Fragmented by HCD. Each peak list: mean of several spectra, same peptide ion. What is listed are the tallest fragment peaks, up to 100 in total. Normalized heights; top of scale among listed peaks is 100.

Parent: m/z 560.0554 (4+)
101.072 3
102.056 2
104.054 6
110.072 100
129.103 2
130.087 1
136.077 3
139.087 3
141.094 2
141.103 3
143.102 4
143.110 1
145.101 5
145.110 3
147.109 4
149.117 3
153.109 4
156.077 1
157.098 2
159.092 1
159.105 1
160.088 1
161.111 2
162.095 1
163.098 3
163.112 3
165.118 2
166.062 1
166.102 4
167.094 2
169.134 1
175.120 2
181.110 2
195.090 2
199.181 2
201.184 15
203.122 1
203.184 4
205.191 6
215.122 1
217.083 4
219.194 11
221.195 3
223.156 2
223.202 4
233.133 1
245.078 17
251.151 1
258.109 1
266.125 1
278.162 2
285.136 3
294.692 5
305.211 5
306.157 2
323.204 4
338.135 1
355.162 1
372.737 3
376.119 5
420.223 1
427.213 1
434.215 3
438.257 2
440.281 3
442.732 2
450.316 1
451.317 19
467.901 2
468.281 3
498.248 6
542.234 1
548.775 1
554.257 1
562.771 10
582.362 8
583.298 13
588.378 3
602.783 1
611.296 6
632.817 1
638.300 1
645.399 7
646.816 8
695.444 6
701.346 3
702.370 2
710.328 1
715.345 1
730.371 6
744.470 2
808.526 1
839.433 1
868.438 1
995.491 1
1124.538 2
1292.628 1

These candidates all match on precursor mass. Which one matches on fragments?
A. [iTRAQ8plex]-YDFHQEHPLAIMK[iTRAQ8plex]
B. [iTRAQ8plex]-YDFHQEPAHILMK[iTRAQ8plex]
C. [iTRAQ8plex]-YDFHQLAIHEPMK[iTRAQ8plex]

Option: B; peptide: [iTRAQ8plex]-YDFHQEPAHILMK[iTRAQ8plex]. b and y ions matched to peaks: 12 for A, 16 for B and 8 for C.

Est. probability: 99%
What each peak is:
mz,ion
101.072,immonium Q
102.056,immonium E
104.054,immonium M
110.072,immonium H
136.077,immonium Y
223.156,internal HI-28
251.151,internal HI
258.109,internal QE
266.125,internal HQ
285.136,internal FH
305.211,cleaved tag
306.157,internal PAH
355.162,internal QEP
434.215,b4^2
440.281,a1
451.317,y1
468.281,b1
498.248,b5^2
542.234,internal FHQE
554.257,b6-17^2
562.771,b6^2
582.362,y2
583.298,b2
602.783,b7-17^2
611.296,b7^2
638.300,b8-17^2
646.816,b8^2
695.444,y3
702.370,a3
715.345,b9^2
730.371,b3
808.526,y4
995.491,b5
1124.538,b6
1292.628,b8